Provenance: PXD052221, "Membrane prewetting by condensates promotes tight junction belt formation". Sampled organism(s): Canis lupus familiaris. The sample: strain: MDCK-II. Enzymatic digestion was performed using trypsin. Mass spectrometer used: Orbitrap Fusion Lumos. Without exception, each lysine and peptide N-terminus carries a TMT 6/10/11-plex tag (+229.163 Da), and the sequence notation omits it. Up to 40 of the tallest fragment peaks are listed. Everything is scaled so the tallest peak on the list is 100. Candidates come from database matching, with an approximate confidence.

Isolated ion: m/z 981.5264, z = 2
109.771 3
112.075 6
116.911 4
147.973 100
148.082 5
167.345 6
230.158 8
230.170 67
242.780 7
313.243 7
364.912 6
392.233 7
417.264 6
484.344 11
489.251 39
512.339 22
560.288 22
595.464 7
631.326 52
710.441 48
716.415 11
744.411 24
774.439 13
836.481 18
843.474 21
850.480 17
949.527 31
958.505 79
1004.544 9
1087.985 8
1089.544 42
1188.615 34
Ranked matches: {"SGDAAIVDMVPGKP(ox)M": "40%", "SGDAAIVDMVP(ox)GKPM": "35%", "SGDAAIVDMVPGKPM(ox)": "20%"}
Positional isomers that this scan does not fully resolve.
Peak identities for the first candidate:
109.771 3 ?
112.075 6 ?
116.911 4 ?
147.973 100 ?
148.082 5 ?
167.345 6 ?
230.158 8 ?
230.170 67 tag ion
242.780 7 ?
313.243 7 ?
364.912 6 ?
392.233 7 ?
417.264 6 ?
484.344 11 ?
489.251 39 b3
512.339 22 internal PGK
560.288 22 b4
595.464 7 ?
631.326 52 b5
710.441 48 ?
716.415 11 a6
744.411 24 b6
774.439 13 y5
836.481 18 ?
843.474 21 b7
850.480 17 b13++
949.527 31 ?
958.505 79 b8
1004.544 9 y7
1087.985 8 ?
1089.544 42 b9
1188.615 34 b10